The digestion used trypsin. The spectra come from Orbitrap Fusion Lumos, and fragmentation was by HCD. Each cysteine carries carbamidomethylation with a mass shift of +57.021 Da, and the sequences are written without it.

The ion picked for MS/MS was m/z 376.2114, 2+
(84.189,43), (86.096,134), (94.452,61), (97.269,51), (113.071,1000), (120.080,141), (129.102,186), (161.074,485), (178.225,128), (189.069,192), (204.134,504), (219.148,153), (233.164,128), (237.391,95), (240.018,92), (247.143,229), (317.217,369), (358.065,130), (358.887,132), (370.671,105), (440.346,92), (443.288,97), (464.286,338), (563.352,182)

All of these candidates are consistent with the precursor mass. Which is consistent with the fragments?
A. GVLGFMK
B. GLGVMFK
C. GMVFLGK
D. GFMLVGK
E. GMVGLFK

Select C (GMVFLGK). Matched ions (b and y): 0 for A, 0 for B, 5 for C, 1 for D and 3 for E.

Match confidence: confident, 99%
Marked peaks:
y2 +GK	204.134
y3 +L	317.217
y4 +F	464.286
y5 +V	563.352
b2 +GM	189.069
y1-H2O	129.102
a2	161.074
int. VF-CO	219.148
int. VF	247.143
imm(L/I)	86.096
imm(F)	120.080